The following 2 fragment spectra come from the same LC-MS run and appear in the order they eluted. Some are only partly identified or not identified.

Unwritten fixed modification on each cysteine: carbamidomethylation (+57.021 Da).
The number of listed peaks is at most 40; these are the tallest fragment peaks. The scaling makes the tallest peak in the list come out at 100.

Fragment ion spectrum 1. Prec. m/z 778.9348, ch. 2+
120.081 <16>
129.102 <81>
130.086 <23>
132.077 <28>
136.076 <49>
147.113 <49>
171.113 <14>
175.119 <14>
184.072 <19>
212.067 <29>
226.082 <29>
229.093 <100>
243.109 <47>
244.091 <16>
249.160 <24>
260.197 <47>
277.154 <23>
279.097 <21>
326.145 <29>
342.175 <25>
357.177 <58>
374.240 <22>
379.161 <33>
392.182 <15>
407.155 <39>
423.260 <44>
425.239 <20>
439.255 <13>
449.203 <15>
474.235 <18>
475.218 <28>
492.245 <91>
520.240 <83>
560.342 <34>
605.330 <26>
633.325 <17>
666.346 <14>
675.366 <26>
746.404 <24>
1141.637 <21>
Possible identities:
#1 QRGERPAAPGHPRK - 0.20
#2 LDQLIYIPLPDEK - 0.20
#3 none of these - 0.60
More than one peptide fits the precursor and some of the fragments.
Peak assignments for the leading candidate:
y1-H2O: 129.10
y1-NH3: 130.09
y1: 147.11

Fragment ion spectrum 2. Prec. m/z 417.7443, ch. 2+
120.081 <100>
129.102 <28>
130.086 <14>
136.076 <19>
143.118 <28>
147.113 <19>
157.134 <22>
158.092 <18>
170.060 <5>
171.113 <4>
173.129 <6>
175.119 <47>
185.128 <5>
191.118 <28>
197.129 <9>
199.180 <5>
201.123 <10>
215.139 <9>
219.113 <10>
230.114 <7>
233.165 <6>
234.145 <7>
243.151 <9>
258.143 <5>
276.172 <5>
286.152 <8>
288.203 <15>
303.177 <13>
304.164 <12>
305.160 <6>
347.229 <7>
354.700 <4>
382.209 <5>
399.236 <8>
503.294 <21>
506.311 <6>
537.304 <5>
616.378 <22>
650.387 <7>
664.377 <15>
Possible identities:
#1 AFLQSLR - 0.60
#2 none of these - 0.40
Peak assignments:
Imm-F: 120.08
y1-NH3: 158.09
internal SL-CO: 173.13
y1: 175.12
a2: 191.12
internal SL: 201.12
b2: 219.11
y2: 288.20
y4: 503.29
y5: 616.38

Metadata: Digested with trypsin. Which instrument? Q Exactive.